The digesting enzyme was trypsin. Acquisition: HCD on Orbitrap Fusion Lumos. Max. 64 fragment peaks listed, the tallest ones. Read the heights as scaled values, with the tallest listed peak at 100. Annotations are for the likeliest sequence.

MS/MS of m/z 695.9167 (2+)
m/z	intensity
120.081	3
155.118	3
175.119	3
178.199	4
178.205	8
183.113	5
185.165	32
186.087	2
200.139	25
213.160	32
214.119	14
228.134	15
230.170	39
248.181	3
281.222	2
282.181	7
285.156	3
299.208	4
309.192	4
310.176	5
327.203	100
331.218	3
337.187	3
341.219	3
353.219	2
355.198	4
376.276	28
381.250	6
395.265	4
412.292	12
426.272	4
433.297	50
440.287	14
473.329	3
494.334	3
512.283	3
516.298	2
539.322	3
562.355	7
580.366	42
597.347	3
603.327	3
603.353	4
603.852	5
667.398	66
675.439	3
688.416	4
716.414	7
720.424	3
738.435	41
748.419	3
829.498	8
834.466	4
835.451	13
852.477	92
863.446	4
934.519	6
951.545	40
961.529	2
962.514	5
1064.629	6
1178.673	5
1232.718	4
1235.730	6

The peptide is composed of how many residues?
11 residues.

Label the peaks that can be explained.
{"376.276": "y1", "433.297": "y2", "580.366": "y3", "667.398": "y4", "738.435": "y5", "852.477": "y6", "951.545": "y7", "1064.629": "y8", "1178.673": "y9", "213.160": "b2", "327.203": "b3", "440.287": "b4", "562.355": "y3-H2O", "720.424": "y5-H2O", "834.466": "y6-H2O", "835.451": "y6-NH3", "934.519": "y7-NH3", "309.192": "b3-H2O", "310.176": "b3-NH3", "185.165": "a2", "299.208": "a3", "412.292": "a4", "186.087": "internal-NA", "200.139": "internal-NL-CO", "214.119": "internal-VN", "228.134": "internal-NL", "285.156": "internal-VNA", "426.272": "internal-VNLV", "120.081": "immonium F", "230.170": "intact tag"}

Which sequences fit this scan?
  LVNLVNASFGK(tmt) (0.99)

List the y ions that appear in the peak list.
y1, y2, y3, y4, y5, y6, y7, y8 and y9.

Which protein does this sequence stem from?
N-acetylglutamate synthase, mitochondrial (Nags, Q8R4H7), residues 384 to 394.

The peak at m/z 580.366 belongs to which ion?
At m/z 580.366 the ion is y3, which denotes the last 3 residues (FGK), charge 1+.

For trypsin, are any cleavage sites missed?
Missed sites: 0.